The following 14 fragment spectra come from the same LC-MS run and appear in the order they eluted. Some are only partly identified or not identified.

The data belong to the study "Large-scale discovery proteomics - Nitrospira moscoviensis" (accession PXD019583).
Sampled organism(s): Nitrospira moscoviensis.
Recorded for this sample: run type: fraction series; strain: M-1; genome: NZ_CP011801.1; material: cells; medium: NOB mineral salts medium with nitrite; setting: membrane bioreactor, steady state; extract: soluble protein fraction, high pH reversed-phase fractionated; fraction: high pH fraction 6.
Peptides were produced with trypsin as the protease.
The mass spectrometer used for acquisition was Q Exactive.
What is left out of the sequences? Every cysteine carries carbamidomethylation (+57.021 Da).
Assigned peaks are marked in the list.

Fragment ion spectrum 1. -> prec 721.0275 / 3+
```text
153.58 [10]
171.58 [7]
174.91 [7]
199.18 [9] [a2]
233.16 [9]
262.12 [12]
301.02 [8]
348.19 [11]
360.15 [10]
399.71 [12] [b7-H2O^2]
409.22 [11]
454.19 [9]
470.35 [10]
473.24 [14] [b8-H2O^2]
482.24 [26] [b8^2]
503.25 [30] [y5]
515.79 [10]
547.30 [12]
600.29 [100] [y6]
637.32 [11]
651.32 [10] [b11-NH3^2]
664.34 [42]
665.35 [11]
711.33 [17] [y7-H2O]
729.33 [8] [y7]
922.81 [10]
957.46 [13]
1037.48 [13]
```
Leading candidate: LLHDHVTM(+15.99)LQNIEPPGSDK as its M+1 isotope
Confidence: about even
Alternative assignments: none found

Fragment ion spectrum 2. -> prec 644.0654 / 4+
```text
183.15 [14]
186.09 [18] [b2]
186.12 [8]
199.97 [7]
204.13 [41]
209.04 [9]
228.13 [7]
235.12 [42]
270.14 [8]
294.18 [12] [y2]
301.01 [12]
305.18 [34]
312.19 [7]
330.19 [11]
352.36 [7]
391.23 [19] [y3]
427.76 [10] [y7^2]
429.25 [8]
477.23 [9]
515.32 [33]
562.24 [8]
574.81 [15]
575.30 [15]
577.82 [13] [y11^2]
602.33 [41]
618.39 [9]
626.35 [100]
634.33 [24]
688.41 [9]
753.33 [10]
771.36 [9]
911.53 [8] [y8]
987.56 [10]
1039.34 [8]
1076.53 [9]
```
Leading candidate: GQESDKFWGQQQGAN(+0.98)GHVVKPFK
Confidence: highly likely
Alternative assignments: none found

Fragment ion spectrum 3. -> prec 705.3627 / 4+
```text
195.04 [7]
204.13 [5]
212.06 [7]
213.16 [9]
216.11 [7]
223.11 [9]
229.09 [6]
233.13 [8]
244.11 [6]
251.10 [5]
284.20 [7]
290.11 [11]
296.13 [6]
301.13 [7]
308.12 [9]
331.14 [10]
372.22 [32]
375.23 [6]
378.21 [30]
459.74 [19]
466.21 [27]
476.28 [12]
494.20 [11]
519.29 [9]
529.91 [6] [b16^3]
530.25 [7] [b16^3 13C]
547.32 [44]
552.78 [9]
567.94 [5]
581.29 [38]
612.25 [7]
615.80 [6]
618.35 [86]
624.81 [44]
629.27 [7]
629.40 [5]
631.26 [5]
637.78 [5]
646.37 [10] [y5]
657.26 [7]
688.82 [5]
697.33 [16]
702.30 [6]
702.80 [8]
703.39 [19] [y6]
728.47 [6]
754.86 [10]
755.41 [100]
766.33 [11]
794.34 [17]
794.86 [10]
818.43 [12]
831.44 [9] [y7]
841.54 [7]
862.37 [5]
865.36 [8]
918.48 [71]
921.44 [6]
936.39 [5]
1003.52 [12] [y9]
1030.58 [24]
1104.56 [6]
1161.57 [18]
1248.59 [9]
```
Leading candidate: LAAGGHEIASHGYGHELITAQGPQVFR as its M+2 isotope
Confidence: about even
Alternative assignments: none found

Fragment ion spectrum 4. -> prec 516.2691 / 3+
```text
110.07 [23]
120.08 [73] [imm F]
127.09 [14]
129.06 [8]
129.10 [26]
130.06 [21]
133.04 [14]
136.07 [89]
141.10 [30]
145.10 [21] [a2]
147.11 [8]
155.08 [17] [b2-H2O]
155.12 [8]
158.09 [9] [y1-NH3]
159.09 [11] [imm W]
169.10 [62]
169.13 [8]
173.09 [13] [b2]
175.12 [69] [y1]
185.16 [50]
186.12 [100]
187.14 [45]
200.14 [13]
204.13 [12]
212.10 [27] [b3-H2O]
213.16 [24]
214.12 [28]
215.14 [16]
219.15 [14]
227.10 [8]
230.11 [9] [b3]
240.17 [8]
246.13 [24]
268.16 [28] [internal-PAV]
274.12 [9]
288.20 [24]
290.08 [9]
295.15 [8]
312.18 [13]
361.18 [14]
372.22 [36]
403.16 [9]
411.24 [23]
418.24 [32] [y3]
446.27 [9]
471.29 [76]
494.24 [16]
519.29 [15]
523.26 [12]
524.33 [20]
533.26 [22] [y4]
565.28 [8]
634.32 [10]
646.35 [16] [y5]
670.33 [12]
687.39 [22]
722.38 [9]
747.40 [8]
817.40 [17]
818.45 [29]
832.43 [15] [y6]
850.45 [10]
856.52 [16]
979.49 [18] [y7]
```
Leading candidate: ATGAPAVFWLN(+0.98)KDR
Confidence: almost certain
Alternative assignments: none found

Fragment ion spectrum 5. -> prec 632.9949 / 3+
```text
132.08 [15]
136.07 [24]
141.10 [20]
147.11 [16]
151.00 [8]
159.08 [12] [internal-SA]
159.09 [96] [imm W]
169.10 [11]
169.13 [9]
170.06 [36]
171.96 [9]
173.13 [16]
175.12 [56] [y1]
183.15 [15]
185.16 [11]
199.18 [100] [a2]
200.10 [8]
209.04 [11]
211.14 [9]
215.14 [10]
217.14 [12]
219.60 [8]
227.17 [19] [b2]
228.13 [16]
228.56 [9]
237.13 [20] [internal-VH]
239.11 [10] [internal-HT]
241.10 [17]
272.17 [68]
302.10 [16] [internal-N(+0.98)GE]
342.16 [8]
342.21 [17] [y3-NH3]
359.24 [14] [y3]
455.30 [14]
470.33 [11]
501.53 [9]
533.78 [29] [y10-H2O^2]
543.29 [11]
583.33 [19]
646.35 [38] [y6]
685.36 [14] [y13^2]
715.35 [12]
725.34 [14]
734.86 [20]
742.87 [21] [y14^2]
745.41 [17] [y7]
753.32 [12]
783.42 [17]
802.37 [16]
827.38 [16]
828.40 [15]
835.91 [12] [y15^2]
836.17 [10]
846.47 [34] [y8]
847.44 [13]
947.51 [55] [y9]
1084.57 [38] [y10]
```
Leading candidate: ILWN(+0.98)GEVHTTVSAEAIR
Confidence: highly likely
Alternative assignments: none found

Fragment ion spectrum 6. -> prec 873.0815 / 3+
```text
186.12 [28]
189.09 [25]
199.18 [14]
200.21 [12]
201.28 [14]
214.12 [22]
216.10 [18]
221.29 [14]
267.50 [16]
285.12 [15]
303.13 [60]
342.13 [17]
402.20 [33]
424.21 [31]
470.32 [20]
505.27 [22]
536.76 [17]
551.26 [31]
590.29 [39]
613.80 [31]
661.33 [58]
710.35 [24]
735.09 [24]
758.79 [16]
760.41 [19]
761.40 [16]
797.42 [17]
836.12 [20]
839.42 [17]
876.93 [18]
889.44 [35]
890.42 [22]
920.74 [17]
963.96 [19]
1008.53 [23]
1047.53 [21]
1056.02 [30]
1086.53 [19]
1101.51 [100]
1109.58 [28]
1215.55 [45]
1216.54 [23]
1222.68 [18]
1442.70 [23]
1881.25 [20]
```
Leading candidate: no peptide assigned

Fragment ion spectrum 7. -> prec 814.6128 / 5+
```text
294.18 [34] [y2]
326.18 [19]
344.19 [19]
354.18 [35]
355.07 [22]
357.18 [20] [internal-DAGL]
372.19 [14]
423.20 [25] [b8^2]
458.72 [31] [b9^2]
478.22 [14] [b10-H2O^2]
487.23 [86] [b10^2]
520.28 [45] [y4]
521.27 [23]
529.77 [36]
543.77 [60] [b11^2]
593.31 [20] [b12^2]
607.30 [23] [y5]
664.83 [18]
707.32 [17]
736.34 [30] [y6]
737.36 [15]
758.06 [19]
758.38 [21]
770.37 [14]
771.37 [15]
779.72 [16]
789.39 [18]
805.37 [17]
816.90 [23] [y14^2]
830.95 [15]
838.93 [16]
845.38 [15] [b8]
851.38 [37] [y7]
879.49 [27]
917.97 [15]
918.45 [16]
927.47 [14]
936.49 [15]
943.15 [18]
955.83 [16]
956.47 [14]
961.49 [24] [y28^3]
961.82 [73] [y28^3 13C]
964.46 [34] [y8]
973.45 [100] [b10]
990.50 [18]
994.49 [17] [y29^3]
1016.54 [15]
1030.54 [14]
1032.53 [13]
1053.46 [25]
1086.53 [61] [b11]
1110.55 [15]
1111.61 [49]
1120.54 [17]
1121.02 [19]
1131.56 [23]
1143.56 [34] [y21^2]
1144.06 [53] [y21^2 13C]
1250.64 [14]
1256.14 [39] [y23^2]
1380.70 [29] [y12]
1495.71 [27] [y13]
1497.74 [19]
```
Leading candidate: APHHSISDAGLVGGGTVPKPGEVSLAHN(+0.98)GVLFLDESPEFK as its M+2 isotope
Confidence: highly likely
Alternative assignments: none found

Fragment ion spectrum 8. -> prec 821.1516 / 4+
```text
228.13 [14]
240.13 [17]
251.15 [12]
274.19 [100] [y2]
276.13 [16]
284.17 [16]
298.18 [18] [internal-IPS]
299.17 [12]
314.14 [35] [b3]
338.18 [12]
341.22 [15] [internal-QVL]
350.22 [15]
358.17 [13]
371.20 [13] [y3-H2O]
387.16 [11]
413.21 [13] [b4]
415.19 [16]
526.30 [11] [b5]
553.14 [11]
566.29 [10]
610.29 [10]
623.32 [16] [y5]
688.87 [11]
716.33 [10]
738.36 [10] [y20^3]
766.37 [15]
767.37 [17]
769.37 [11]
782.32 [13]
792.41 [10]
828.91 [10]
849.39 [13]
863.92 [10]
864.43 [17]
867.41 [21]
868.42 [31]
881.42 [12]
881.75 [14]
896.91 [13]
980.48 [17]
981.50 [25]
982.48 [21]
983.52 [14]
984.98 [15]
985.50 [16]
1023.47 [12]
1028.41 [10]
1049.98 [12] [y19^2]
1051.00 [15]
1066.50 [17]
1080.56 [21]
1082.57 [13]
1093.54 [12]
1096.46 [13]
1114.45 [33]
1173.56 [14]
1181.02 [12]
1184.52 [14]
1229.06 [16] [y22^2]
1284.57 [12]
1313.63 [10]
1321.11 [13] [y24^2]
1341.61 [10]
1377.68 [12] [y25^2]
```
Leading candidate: GQQVLIPSPFNGHLLEAARPADDDDYADVR as its M+2 isotope
Confidence: highly likely
Alternative assignments: GQQVLIPSPFN(+0.98)GHLLEAARPADDDDYADVR as its M+1 isotope [less likely]
The extra dalton could be deamidation or an isotope peak.

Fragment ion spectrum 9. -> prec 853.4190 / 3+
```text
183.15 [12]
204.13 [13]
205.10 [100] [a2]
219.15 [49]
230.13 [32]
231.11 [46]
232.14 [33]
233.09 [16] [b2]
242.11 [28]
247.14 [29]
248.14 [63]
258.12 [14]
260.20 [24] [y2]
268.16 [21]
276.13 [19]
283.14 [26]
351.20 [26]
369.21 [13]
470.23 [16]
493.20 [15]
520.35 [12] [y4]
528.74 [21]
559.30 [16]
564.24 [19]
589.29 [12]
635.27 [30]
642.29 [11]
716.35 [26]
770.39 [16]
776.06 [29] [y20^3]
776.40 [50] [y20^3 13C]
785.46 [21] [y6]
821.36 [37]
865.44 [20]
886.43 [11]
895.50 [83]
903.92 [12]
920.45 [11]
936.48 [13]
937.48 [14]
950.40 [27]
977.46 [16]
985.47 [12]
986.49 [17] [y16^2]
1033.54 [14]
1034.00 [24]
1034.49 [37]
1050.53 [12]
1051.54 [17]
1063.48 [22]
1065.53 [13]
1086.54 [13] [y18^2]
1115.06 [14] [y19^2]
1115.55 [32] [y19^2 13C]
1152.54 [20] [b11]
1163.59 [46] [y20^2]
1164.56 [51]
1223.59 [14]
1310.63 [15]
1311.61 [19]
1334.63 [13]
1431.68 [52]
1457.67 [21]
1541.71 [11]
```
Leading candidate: TMPGSLDEALHNLEKDHQFLLK + a sodium ion in place of a proton (+21.982 Da) (site open)
Confidence: about even
Alternative assignments: none found

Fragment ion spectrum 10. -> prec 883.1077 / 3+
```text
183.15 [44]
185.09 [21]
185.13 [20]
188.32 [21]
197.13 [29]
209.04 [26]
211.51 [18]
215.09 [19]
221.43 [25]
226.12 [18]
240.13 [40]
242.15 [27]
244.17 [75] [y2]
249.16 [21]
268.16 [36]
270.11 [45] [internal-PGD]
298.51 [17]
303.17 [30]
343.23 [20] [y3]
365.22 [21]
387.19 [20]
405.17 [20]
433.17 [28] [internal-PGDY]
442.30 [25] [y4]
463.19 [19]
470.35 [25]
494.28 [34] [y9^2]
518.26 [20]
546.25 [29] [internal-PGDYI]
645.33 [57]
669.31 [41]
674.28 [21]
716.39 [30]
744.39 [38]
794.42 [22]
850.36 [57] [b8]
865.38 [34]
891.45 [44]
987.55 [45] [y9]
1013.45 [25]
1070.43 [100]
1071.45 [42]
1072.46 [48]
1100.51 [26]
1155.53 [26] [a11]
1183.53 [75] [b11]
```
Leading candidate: GTGRFESDYGILAYEPGDYIVVPK as its M+1 isotope
Confidence: highly likely
Alternative assignments: none found

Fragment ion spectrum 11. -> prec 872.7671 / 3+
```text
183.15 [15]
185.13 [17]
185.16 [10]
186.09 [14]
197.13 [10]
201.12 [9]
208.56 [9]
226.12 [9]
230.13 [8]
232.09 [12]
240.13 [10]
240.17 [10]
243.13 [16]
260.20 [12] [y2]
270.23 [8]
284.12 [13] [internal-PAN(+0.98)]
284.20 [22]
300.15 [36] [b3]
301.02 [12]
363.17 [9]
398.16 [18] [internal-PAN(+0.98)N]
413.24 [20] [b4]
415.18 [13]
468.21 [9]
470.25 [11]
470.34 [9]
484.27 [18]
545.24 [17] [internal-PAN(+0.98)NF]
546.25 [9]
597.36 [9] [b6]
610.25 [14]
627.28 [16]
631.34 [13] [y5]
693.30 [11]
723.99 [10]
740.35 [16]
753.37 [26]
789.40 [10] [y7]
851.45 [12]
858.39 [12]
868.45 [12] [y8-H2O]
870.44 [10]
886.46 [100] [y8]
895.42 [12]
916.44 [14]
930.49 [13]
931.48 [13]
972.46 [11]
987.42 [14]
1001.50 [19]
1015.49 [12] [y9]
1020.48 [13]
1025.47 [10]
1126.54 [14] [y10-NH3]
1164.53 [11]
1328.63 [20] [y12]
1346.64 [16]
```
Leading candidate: GLEILAFPAN(+0.98)NFGQQEPGTNQEIK
Confidence: about even
Alternative assignments: GLEILAFPANN(+0.98)FGQQEPGTNQEIK [less likely]; GLEILAFPANNFGQQEPGTNQEIK as its M+1 isotope [less likely]
The extra dalton could be deamidation or an isotope peak.

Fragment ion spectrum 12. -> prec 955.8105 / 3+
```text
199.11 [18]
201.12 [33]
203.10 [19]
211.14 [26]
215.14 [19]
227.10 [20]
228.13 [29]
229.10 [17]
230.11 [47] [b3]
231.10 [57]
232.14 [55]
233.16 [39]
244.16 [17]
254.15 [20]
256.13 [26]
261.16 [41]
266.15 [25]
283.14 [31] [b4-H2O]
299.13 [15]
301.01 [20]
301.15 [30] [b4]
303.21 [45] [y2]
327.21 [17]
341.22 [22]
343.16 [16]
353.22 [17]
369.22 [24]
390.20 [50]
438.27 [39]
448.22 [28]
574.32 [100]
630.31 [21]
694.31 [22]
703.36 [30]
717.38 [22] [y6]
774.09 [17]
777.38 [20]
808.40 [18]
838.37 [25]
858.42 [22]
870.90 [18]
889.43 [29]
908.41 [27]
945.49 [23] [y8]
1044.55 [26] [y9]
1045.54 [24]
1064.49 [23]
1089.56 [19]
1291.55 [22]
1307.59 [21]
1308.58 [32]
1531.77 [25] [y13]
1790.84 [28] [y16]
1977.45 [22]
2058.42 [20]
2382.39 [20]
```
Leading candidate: SAAALSPTLYVSGDSDWVVVEIGEDKR as its M+1 isotope
Confidence: highly likely
Alternative assignments: none found

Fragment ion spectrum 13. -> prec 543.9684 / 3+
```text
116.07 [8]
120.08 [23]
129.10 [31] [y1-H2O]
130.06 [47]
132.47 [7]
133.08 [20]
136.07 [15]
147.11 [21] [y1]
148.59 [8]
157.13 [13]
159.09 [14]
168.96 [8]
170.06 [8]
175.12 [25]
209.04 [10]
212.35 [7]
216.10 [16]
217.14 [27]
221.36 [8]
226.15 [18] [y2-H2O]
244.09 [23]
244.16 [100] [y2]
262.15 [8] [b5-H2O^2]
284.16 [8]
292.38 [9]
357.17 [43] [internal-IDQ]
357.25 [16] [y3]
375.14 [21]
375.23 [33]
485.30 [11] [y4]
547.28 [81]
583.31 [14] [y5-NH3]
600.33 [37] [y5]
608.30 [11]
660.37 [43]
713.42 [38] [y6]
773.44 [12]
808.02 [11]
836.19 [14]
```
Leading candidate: NNAIKMIMIDQLPK as its M+1 isotope
Confidence: highly likely
Alternative assignments: none found

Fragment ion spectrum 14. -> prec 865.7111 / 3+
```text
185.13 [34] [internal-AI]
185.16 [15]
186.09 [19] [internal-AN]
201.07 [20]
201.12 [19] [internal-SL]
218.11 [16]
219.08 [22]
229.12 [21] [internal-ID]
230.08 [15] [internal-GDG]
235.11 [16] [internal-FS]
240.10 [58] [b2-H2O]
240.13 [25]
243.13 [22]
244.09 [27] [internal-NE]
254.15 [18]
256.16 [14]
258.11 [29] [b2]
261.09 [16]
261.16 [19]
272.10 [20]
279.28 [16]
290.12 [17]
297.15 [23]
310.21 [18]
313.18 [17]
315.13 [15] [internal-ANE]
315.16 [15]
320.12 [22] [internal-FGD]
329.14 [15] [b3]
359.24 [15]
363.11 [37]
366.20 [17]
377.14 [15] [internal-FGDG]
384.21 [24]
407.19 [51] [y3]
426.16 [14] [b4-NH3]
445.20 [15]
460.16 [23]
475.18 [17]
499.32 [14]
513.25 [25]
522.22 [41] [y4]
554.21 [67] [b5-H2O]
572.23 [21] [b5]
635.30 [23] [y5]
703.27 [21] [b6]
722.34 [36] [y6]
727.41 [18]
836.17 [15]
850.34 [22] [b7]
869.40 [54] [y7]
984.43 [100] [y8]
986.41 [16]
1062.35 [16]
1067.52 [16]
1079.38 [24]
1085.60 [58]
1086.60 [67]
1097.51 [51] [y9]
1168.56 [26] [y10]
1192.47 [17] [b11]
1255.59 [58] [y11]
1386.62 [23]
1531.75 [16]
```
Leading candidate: EQANEMFGDGIM(+15.99)SAIDFSLDMEK as its M+1 isotope
Confidence: more likely than not
Alternative assignments: EQANEM(+15.99)FGDGIMSAIDFSLDMEK as its M+1 isotope [less likely]
Localization is not certain.